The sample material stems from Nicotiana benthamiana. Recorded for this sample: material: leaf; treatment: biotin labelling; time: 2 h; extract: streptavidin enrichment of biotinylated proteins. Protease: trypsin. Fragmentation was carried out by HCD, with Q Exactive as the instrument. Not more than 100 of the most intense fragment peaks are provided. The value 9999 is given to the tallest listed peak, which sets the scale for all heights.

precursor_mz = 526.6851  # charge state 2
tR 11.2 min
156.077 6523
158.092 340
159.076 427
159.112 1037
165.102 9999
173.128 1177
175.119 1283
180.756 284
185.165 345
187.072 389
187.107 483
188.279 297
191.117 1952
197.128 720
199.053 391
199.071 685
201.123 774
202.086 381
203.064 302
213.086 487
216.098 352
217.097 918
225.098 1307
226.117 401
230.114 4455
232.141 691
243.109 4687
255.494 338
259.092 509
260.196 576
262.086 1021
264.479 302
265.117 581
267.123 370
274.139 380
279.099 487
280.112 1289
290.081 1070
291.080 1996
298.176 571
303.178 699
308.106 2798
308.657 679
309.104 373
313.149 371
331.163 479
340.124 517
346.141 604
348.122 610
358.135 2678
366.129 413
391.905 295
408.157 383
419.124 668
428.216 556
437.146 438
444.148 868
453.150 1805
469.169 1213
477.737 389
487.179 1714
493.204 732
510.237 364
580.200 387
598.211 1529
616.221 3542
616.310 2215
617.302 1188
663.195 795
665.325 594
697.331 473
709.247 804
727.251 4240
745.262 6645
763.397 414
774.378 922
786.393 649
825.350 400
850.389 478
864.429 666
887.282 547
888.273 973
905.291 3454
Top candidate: FC[Carbamidomethyl]EEEDSH, near certain
PTMs: carbamidomethylation on C2; Precursor mass error: +0.3 ppm; Intensity explained: 49%; Cleavages seen: 7 of 7; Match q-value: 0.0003; Neutral mass: 1051.356 Da
Peak assignments: {"y1+": 156.077, "internal-DS": 203.064, "y2-H2O+": 225.098, "y2+": 243.109, "internal-EE": 259.092, "internal-C[Carbamidomethyl]E-CO": 262.086, "a2+": 280.112, "internal-C[Carbamidomethyl]E": 290.081, "b2+": 308.106, "y3-H2O+": 340.124, "y3+": 358.135, "internal-C[Carbamidomethyl]EE": 419.124, "b3+": 437.146, "y7-H2O++": 444.148, "y7++": 453.150, "y4-H2O+": 469.169, "y4+": 487.179, "y5-H2O+": 598.211, "y5+": 616.221, "y6-H2O+": 727.251, "y6+": 745.262, "y7-H2O+": 887.282, "y7+": 905.291}